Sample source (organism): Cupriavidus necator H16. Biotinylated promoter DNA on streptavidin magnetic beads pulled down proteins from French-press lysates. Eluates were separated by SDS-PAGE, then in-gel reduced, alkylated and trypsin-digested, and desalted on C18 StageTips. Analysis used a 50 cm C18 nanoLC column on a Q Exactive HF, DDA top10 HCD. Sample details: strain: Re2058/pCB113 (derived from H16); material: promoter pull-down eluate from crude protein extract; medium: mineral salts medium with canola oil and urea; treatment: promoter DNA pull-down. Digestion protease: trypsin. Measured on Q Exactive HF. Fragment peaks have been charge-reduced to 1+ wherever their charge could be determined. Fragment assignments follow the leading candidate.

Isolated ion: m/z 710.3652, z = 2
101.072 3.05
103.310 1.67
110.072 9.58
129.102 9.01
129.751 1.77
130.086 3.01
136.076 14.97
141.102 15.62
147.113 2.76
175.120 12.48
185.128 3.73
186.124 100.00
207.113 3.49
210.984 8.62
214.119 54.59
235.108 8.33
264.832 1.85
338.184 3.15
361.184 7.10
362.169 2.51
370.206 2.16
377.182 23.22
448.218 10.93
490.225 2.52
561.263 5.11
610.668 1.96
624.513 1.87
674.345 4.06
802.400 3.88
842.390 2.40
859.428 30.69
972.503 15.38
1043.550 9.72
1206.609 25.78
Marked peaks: y1 (175.12) | y3 (361.18) | y4 (490.23) | y5 (561.26) | y6 (674.35) | y7 (802.40) | y8 (859.43) | y9 (972.50) | y10 (1043.55) | y11 (1206.61) | b2 (214.12) | b3 (377.18) | b4 (448.22) | y8-NH3 (842.39) | a2 (186.12) | internal AI (185.13) | internal YA-CO (207.11) | internal YA (235.11) | internal AIGQ (370.21) | imm(Q) (101.07) | imm(Y) (136.08)
ID: [+57.0215]-GVYAIGQIAEGER
Reliability: 70%
Next best: other (30%)